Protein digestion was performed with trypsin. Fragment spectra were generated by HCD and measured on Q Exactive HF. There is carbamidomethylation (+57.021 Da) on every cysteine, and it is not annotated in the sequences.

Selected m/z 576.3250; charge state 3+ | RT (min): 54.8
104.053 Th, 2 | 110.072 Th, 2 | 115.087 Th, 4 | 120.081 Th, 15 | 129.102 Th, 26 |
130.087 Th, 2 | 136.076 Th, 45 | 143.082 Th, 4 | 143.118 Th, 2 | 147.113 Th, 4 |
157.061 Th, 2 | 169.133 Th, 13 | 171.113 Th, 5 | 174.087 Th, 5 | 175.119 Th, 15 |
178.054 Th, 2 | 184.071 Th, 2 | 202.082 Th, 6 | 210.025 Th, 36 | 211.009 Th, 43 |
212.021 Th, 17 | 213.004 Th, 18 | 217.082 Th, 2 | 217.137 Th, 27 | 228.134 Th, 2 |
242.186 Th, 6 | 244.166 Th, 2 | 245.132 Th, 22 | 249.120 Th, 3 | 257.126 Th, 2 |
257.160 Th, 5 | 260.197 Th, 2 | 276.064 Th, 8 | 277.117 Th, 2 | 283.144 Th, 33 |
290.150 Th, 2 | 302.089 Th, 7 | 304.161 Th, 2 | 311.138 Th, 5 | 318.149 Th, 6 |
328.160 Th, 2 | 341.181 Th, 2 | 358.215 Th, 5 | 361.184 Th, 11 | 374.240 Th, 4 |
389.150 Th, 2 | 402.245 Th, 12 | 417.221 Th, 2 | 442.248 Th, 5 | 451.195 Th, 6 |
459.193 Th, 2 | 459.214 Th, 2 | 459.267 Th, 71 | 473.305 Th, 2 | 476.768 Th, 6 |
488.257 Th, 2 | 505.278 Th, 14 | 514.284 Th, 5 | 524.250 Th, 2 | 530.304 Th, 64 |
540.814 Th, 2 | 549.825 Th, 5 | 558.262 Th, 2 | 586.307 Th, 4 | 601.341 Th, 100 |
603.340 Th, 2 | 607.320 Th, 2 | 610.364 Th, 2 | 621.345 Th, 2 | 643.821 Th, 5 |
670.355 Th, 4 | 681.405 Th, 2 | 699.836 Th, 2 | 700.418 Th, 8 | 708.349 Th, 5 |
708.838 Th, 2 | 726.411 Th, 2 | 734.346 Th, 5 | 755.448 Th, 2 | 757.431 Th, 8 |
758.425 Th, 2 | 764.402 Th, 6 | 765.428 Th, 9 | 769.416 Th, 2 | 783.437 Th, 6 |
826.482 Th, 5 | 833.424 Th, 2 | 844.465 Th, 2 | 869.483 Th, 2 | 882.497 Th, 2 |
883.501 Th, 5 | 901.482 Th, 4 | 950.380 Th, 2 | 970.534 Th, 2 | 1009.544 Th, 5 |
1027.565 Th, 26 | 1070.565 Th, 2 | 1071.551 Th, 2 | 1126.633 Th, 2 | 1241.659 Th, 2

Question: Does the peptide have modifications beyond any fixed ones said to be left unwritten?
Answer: No reportable modification.

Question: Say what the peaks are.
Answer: 175.119 (y1 +R), 402.245 (y4 +GAV), 459.267 (y5 +G), 530.304 (y6 +A), 601.341 (y7 +A), 700.418 (y8 +V), 757.431 (y9 +G), 844.465 (y10 +S), 901.482 (y11 +G), 1241.659 (y15), 245.132 (b2 +IM), 358.215 (b3 +L), 755.448 (b7), 826.482 (b8 +A), 883.501 (b9 +G), 970.534 (b10 +S), 1027.565 (b11 +G), 514.284 (b11²⁺), 1126.633 (b12 +V), 257.160 (y2-NH3), 476.768 (b10-H2O²⁺), 1009.544 (b11-H2O), 505.278 (b11-H2O²⁺), 217.137 (a2), 115.087 (int(AA-CO)), 143.082 (int(AA)), 143.118 (int(VA-CO)), 171.113 (int(VA)), 184.071 (int(GSG-H2O)), 202.082 (int(GSG)), 228.134 (int(GVA)), 242.186 (int(LK)), 257.126 (int(AAGG)), 341.181 (int(PATA)), 104.053 (Imm-M)

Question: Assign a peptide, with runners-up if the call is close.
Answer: IMLKPATAGSGVAAGGAVR
Est. probability: 99%
Runners-up: -